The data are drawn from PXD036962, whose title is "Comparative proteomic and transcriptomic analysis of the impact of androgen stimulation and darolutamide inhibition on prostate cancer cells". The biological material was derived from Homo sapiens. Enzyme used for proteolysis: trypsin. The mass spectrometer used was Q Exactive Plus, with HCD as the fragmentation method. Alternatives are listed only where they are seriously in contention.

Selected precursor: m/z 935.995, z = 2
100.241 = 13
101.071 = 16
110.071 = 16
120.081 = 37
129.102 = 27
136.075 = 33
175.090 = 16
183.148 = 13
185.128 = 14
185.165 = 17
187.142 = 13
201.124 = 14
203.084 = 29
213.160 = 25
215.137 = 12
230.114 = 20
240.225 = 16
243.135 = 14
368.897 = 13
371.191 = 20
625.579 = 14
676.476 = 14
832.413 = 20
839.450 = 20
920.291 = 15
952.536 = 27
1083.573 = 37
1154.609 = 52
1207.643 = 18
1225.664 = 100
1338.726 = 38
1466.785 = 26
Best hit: AMTTGAIAAMLSTILYSR, probability 0.90
Modified residues: none | Molecular formula: C81H139N21O25S2 | Theoretical neutral mass: 1869.9692 Da | Share of listed intensity explained: 44% | Bonds covered: 7 of 17 | Organism: Homo sapiens
Marked peaks: 136.075 imm. Y | 175.090 a2 | 185.128 internal AI | 187.142 internal TI-CO | 203.084 b2 | 215.137 internal TI | 839.450 y7 | 952.536 y8 | 1083.573 y9 | 1154.609 y10 | 1207.643 y11-H2O | 1338.726 y12 | 1466.785 y14